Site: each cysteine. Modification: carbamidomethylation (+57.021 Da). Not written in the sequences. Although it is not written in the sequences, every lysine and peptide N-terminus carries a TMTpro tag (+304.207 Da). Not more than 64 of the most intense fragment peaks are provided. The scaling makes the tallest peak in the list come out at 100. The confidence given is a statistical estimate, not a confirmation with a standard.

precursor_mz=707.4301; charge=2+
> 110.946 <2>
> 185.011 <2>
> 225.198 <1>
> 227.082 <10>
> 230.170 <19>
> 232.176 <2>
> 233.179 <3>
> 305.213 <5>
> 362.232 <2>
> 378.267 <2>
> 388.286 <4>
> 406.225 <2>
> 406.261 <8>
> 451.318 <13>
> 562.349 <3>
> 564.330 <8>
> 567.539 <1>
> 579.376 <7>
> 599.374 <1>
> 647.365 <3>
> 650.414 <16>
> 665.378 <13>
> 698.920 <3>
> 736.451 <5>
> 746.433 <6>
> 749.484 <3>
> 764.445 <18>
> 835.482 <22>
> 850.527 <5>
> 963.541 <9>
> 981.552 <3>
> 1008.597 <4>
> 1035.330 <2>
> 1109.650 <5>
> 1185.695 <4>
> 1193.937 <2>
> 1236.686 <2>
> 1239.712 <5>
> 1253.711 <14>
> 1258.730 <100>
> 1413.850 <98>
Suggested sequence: TGTTVAQK
Confidence: 99%
Close rivals: none close
Monoisotopic mass: 1412.8484 Da
Precursor error: -2.0 ppm
Bonds covered: 6 of 7
Residues the ladder does not order: G2-T3
Matched peaks: 451.318 [y1]; 579.376 [y2]; 650.414 [y3]; 749.484 [y4]; 850.527 [y5]; 1008.597 [y7]; 406.261 [b1]; 564.330 [b3]; 665.378 [b4]; 764.445 [b5]; 835.482 [b6]; 963.541 [b7]; 562.349 [y2-17]; 647.365 [b4-18]; 746.433 [b5-18]; 378.267 [a1]; 736.451 [a5]; 698.920 [parent-17^2+]; 1413.850 [parent]; 305.213 [cleaved tag]

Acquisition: Proteins were proteolysed with trypsin. Instrument | Orbitrap Exploris 480. Where isotope peaks gave a fragment's charge, it was converted to its singly charged m/z.